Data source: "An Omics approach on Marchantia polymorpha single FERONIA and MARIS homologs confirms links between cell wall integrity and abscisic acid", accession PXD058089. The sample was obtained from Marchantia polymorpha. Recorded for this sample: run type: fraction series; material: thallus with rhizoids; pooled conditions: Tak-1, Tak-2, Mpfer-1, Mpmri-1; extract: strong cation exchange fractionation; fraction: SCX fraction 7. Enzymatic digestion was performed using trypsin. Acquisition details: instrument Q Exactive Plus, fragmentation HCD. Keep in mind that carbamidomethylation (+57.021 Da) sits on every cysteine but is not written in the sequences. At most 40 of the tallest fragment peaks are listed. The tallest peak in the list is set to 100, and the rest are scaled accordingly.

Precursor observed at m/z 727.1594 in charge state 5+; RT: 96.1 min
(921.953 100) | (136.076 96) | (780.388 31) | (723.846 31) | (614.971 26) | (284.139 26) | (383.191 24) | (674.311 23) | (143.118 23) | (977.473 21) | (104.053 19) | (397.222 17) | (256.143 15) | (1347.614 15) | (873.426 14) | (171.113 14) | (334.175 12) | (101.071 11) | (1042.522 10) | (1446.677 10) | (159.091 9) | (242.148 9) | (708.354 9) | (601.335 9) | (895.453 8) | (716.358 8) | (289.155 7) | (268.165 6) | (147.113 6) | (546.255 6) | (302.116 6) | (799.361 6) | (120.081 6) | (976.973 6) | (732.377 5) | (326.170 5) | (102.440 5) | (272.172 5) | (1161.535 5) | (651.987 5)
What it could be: {"GIYPAVDPLDSTSTMLQPWIVGEEHYETAQGVK": "90%"}
Molecular formula: C163H247N39O53S
Theoretical neutral mass: 3630.7552 Da
Error: +1.5 ppm
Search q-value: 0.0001
Organism: Marchantia polymorpha
Measured neutral mass: 3630.761 Da
Peak annotations: y16²⁺ = 921.95 | Y immonium = 136.08 | y14²⁺ = 780.39 | y13²⁺ = 723.85 | y16³⁺ = 614.97 | int PW = 284.14 | int PAVD = 383.19 | y12²⁺ = 674.31 | a2 = 143.12 | y17-NH3²⁺ = 977.47 | M immonium = 104.05 | int PWI = 397.22 | int PW-CO = 256.14 | y12 = 1347.61 | y15²⁺ = 873.43 | b2 = 171.11 | b3 = 334.18 | Q immonium = 101.07 | y18²⁺ = 1042.52 | y13 = 1446.68 | W immonium = 159.09 | int LQ = 242.15 | b6 = 601.34 | y8 = 895.45 | b7 = 716.36 | int PAV = 268.17 | y1 = 147.11 | y17-H2O²⁺ = 976.97 | int DPL = 326.17